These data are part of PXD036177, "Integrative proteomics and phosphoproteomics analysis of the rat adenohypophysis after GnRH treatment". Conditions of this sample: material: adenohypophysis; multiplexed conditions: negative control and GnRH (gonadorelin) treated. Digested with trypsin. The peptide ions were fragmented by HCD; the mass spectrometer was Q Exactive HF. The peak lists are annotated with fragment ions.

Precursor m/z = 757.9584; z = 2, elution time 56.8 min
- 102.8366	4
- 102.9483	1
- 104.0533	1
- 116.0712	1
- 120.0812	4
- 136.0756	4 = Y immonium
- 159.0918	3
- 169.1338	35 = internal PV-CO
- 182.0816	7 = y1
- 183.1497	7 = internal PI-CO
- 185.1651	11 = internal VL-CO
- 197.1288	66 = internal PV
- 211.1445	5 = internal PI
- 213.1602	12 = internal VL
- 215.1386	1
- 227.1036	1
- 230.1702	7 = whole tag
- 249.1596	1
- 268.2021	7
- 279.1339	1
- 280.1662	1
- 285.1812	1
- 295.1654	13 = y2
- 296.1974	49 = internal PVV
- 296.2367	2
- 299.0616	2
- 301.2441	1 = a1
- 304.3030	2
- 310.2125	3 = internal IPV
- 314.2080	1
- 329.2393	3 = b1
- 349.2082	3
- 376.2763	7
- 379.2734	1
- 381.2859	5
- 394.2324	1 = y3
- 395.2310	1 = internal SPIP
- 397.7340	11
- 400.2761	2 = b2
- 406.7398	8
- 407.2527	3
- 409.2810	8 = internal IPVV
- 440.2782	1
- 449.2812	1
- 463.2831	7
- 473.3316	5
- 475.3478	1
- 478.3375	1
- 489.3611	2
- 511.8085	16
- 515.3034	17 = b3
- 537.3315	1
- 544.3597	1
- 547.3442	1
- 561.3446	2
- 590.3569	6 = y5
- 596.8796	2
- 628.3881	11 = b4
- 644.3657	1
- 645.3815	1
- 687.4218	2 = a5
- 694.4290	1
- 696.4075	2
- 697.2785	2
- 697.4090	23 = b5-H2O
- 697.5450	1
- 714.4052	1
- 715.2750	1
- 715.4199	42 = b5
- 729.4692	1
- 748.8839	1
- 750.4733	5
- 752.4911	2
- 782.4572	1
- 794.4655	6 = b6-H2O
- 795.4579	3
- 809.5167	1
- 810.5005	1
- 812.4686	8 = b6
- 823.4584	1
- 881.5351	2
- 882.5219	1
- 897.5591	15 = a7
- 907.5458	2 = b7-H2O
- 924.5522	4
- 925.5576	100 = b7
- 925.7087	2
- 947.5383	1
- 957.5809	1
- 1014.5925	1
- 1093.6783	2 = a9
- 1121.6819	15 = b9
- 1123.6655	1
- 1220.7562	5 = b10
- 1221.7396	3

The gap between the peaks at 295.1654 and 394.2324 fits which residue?
The two peaks differ by 99.0670; this matches valine (V), residue mass 99.0684.

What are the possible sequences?
(tmt)-VADLSPIPVVLY - 99%

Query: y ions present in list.
y1, y2, y3 and y5.

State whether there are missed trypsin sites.
No missed cleavages.